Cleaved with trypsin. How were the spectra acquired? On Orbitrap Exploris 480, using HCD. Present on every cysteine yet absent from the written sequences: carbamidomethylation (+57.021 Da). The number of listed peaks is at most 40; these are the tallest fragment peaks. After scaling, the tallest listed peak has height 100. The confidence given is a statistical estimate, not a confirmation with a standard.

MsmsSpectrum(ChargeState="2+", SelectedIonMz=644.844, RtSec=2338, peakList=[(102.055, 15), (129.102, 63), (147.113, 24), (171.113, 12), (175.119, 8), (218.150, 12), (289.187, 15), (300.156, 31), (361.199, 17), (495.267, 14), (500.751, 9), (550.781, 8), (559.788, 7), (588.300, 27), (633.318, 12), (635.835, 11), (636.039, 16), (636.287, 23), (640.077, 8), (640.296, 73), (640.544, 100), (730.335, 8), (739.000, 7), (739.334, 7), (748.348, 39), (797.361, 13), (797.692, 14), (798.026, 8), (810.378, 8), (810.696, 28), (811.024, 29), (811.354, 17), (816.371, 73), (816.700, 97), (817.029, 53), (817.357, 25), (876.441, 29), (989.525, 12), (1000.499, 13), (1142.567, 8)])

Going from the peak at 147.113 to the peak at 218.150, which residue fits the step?
The distance between the peaks is 71.037, which fits the residue mass of alanine (A), 71.037.

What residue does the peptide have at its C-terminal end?
Lysine (K).

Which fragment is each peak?
147.11 y1+
218.15 y2+
289.19 y3+
633.32 y7+
748.35 y8+
876.44 y9+
989.53 y10+
495.27 y10++
559.79 y11++
588.30 y12++
171.11 b2+
300.16 b3+
1000.50 b10+
500.75 b10++
1142.57 b12+
129.10 y1-H2O+
730.34 y8-H2O+
550.78 y11-H2O++
635.84 parent-H2O++
102.06 immonium E

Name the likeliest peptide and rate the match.
LGELKDSAADAAK
Estimated confidence: 99%
Not ruled out: none found

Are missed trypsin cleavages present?
No cut occurred after K5, so the count is 1.

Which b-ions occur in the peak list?
b2, b3, b10 and b12.